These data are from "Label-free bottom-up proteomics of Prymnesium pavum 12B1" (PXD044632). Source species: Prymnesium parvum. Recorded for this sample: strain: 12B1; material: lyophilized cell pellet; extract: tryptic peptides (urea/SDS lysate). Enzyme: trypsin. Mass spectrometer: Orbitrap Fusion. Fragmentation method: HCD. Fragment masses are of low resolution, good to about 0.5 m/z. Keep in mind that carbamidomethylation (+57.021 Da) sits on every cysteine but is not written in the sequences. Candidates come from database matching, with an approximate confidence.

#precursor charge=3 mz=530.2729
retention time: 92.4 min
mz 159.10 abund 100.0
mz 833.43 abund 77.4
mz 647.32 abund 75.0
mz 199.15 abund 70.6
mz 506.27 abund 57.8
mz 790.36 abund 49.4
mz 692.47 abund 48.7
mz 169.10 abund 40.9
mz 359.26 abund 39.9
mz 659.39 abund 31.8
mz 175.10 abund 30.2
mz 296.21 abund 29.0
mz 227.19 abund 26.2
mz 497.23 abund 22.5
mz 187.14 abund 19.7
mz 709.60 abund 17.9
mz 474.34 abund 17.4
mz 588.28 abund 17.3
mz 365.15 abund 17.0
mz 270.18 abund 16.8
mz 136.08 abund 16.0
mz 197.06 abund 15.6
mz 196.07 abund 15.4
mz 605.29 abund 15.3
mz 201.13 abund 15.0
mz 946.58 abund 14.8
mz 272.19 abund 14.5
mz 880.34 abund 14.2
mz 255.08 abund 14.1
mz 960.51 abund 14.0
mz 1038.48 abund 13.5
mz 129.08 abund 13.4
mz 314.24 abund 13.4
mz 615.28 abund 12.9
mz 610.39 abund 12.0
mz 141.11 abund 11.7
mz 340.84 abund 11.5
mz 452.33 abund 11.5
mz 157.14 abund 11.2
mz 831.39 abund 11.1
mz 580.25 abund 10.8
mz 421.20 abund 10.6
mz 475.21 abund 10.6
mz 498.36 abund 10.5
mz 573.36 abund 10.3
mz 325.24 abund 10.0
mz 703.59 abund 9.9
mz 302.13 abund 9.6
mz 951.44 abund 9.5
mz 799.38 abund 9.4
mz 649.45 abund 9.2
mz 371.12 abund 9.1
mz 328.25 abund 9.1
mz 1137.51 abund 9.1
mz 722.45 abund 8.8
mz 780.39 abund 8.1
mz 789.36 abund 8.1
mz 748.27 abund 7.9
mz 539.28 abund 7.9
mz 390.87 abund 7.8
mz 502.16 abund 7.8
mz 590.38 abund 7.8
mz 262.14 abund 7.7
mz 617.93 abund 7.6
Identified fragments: y1 +R at 175.10 | y2 +P at 272.19 | y3 +S at 359.26 | y4 +F at 506.27 | y5 +V at 605.29 | y6 +S at 692.47 | y8 +GM at 880.34 | y9 +A at 951.44 | y10 +S at 1038.48 | y11 +V at 1137.51 | y12++ +P at 617.93 | b2 +SV at 187.14 | b5 +PAP at 452.33 | b14++ at 659.39 | y1-H2O at 157.14 | b2-H2O at 169.10 | a2 at 159.10 | a7 at 610.39
Best hit: SVPAPVSAGMSVFSPR (confidence 99%)
Elemental formula: C70H113N19O21S
Calculated monoisotopic mass: 1587.8079 Da
Precursor error: -6.9 ppm
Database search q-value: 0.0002
Order not shown by the fragments: S1-V2, P3-A4, G9-M10